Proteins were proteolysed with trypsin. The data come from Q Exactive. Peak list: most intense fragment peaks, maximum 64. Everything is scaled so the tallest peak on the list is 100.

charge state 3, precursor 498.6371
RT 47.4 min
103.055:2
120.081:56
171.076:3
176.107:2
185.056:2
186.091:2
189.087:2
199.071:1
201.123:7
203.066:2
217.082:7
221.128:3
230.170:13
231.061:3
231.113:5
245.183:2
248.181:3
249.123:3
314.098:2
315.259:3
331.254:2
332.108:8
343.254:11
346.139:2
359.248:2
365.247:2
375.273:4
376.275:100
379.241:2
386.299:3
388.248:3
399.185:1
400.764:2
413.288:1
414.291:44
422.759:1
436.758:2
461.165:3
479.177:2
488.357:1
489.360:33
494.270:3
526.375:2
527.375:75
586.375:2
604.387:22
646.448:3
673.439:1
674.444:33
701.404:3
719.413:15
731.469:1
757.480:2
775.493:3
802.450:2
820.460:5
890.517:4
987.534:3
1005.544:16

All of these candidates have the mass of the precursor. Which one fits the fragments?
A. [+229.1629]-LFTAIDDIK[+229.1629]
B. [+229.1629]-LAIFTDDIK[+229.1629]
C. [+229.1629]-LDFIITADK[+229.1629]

B - [+229.1629]-LAIFTDDIK[+229.1629]. Count the b and y ions that match: 9 for A, 13 for B and 2 for C.

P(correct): 99%
Explained peaks: 120.081 imm F, 189.087 TD-28 internal, 199.071 TD-18 internal, 203.066 DD-28 internal, 217.082 TD internal, 221.128 FT-28 internal, 230.170 intact tag, 231.061 DD internal, 231.113 FT-18 internal, 245.183 y2^2, 249.123 FT internal, 314.098 TDD-18 internal, 315.259 a1, 332.108 TDD internal, 343.254 b1, 359.248 y1-17, 376.275 y1, 386.299 a2, 414.291 b2, 479.177 FTDD internal, 489.360 y2, 527.375 b3, 586.375 y3-18, 604.387 y3, 646.448 a4, 674.444 b4, 701.404 y4-18, 719.413 y4, 757.480 b5-18, 775.493 b5, 802.450 y5-18, 820.460 y5, 890.517 b6, 987.534 b7-18, 1005.544 b7